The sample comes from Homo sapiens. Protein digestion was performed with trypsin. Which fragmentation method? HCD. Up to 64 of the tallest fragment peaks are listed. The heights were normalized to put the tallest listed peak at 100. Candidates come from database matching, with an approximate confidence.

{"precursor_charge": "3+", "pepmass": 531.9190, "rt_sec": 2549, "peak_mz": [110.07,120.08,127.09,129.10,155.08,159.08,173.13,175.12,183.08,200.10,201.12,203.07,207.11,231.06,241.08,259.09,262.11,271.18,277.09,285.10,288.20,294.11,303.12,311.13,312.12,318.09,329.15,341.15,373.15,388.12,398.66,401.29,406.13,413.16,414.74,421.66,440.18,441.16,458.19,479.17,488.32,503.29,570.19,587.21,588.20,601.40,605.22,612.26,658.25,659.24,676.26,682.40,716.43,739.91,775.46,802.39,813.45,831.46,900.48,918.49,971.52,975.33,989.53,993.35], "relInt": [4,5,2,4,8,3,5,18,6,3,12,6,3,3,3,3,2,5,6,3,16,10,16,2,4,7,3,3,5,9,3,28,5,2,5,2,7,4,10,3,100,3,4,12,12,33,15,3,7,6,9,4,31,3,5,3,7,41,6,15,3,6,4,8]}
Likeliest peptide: QAEEM[Oxidation]ASDDLSLIR (near certain, 99%)
Calculated monoisotopic mass: 1592.7352 Da; Intensity explained: 83%; Bonds covered: 12 of 13; Measured neutral mass: 1592.735 Da; Residues whose order the peaks leave open: Q1-A2
Marked peaks: 159.08 AS internal, 173.13 LS-28 internal, 175.12 y1, 183.08 b2-17, 200.10 b2, 201.12 LS internal, 203.07 SD internal, 231.06 DD internal, 241.08 EE-18 internal, 259.09 EE internal, 271.18 y2-17, 277.09 EM[Oxidation] internal, 288.20 y2, 311.13 b3-18, 312.12 b3-17, 318.09 SDD internal, 329.15 b3, 388.12 EEM[Oxidation]-18 internal, 401.29 y3, 406.13 EEM[Oxidation] internal, 440.18 b4-18, 441.16 b4-17, 458.19 b4, 488.32 y4, 587.21 b5-18, 588.20 b5-17, 601.40 y5, 605.22 b5, 612.26 b6-64, 658.25 b6-18, 659.24 b6-17, 676.26 b6, 716.43 y6, 813.45 y7-18, 831.46 y7, 900.48 y8-18, 918.49 y8, 971.52 y9-18, 975.33 b9-18, 989.53 y9, 993.35 b9